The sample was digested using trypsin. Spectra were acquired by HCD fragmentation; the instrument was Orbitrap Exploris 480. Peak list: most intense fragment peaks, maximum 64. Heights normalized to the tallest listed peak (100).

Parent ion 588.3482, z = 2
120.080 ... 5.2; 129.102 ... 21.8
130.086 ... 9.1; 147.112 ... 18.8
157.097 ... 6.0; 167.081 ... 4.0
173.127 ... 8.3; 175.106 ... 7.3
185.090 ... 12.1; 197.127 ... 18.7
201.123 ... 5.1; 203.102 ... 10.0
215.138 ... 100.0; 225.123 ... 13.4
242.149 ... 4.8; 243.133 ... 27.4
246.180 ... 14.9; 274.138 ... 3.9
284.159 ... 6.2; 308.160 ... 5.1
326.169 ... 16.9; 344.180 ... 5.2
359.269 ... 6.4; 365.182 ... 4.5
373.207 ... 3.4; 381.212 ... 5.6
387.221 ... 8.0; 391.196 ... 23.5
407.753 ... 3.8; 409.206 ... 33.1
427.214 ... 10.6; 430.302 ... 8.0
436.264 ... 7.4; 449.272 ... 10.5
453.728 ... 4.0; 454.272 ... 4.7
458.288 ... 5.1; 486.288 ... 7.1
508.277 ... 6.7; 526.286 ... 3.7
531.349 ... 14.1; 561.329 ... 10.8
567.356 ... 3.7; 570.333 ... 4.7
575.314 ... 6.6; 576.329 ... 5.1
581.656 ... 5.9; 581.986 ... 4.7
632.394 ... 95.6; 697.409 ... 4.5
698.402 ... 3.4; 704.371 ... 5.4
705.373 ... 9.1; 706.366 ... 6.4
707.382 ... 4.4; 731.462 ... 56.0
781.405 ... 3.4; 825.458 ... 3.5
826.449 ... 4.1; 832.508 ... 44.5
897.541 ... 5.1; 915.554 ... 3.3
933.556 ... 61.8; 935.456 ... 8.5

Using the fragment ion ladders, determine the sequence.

With a charge of 2+, the precursor at m/z 588.3482 amounts to 1174.682 Da as a neutral molecule.

y ions, from the C-terminus, starting at water plus a proton (19.018):
y1 147.112: +128.094 = K
y2 246.180: +99.068 = V
y4 430.302: +184.122 = tentatively A + L/I, order unknown
y5 531.349: +101.047 = T
y6 632.394: +101.045 = T
y7 731.462: +99.068 = V
y8 832.508: +101.046 = T
y9 933.556: +101.048 = T
Remaining mass between the last y ion and MH+: 242.13 = tentatively E + L/I, or K + N, order unknown

b ions in order from the N-terminus, measured from a proton (1.007):
b2 243.133: +242.126 = tentatively E + L/I, or K + N, order unknown
b3 344.180: +101.047 = T

That gives [gap 242.126]TTVTT[gap 184.122]VK; these steps do not settle the rest.

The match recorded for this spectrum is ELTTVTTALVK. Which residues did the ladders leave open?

242.126 = EL (calculated 242.127)
184.122 = AL (calculated 184.121)
The peptide's calculated mass is 1174.681 Da.

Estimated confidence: 0.99
Marked peaks: 129.102 -> y1-H2O; 130.086 -> y1-NH3; 147.112 -> y1; 173.127 -> int TV-CO; 175.106 -> int TT-CO; 185.090 -> int TT-H2O; 201.123 -> int TV; 203.102 -> int TT; 215.138 -> a2; 225.123 -> b2-H2O; 243.133 -> b2; 246.180 -> y2; 274.138 -> int TTA; 326.169 -> b3-H2O; 344.180 -> b3; 373.207 -> int VTTA; 387.221 -> int TTAL; 407.753 -> y8-H2O^2; 427.214 -> b4-H2O; 430.302 -> y4; 526.286 -> b5-H2O; 531.349 -> y5; 632.394 -> y6; 731.462 -> y7; 832.508 -> y8; 915.554 -> y9-H2O; 933.556 -> y9